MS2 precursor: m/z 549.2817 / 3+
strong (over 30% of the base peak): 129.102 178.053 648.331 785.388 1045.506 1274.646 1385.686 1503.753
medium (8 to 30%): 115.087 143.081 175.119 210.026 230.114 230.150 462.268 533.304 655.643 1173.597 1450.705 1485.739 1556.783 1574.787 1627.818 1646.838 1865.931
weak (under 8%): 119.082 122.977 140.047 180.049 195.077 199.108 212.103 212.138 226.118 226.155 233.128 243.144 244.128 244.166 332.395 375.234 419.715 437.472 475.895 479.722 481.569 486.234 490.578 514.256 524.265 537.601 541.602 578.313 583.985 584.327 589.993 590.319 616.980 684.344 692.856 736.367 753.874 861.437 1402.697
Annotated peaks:
175.12	y1 +R
375.23	y3 +VT
462.27	y4 +S
533.30	y5 +A
648.33	y6 +D
785.39	y7 +H
1045.51	y9 +PY
1173.60	y10 +K
1274.65	y11 +T
1402.70	y12 +Q
1503.75	y13 +T
1574.79	y14 +A
143.08	b2 +AA
244.13	b3 +T
861.44	b8
736.37	b14(2+)
1385.69	y12-NH3
692.86	y12-H2O(2+)
1485.74	y13-H2O
1556.78	y14-H2O
226.12	b3-H2O
115.09	a2
212.10	int. TQ-H2O
212.14	int. TK-H2O
226.16	int. KP
230.11	int. TQ
230.15	int. TK
Peptide call: AATQTKPYHDASVTR (0.99)
Theoretical neutral mass: 1644.8220 Da
Share of listed intensity explained: 66%
Bonds covered: 12 of 14

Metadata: Sample source (organism): Nematostella vectensis. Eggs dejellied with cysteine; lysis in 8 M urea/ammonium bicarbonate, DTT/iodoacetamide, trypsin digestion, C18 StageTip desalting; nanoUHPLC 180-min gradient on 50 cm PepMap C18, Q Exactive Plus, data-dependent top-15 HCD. For digestion, trypsin was used. Fragment m/z values are singly charged equivalents where a charge could be assigned, and as recorded otherwise.